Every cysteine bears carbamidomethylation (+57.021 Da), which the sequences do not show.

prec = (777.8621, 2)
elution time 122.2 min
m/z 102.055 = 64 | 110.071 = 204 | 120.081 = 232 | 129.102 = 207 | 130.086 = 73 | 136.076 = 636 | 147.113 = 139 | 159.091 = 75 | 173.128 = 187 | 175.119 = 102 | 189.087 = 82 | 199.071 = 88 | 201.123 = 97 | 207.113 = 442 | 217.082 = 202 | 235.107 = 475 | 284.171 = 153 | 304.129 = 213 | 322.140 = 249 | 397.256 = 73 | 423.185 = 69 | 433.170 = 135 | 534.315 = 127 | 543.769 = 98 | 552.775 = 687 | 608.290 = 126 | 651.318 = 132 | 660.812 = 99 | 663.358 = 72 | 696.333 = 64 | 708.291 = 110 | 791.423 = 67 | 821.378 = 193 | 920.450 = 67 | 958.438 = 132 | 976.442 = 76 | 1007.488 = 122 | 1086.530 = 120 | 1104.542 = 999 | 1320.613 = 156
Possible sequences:
1) YASEPSEQEHLHK - 99%
Mods: none
Monoisotopic mass: 1553.7110 Da
Error: -0.9 ppm
Intensity explained: 82%
Bonds covered: 11 of 12
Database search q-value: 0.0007
Taxon: Mus musculus
Measured neutral mass: 1553.710 Da
Order not shown by the fragments: E7-Q8
Peak assignments:
| m/z | ion |
|---|---|
| 102.055 | Imm-E |
| 110.071 | Imm-H |
| 129.102 | y1-H2O |
| 130.086 | y1-NH3 |
| 136.076 | Imm-Y |
| 147.113 | y1 |
| 189.087 | int. SE-CO |
| 199.071 | int. SE-H2O |
| 207.113 | a2 |
| 217.082 | int. SE |
| 235.107 | b2 |
| 284.171 | y2 |
| 304.129 | b3-H2O |
| 322.140 | b3 |
| 397.256 | y3 |
| 433.170 | b4-H2O |
| 534.315 | y4 |
| 543.769 | y9-H2O(2+) |
| 552.775 | y9(2+) |
| 608.290 | y10-H2O(2+) |
| 660.812 | y11(2+) |
| 663.358 | y5 |
| 696.333 | y12(2+) |
| 708.291 | int. PSEQEH |
| 920.450 | y7 |
| 1007.488 | y8 |
| 1086.530 | y9-H2O |
| 1104.542 | y9 |
| 1320.613 | y11 |

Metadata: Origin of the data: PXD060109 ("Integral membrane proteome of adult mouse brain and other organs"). The sample analysed here came from Mus musculus. The sample: genotype: wild type; material: lung; extract: integral membrane fraction (carbonate-extracted); time: adult. The proteins were cleaved with trypsin.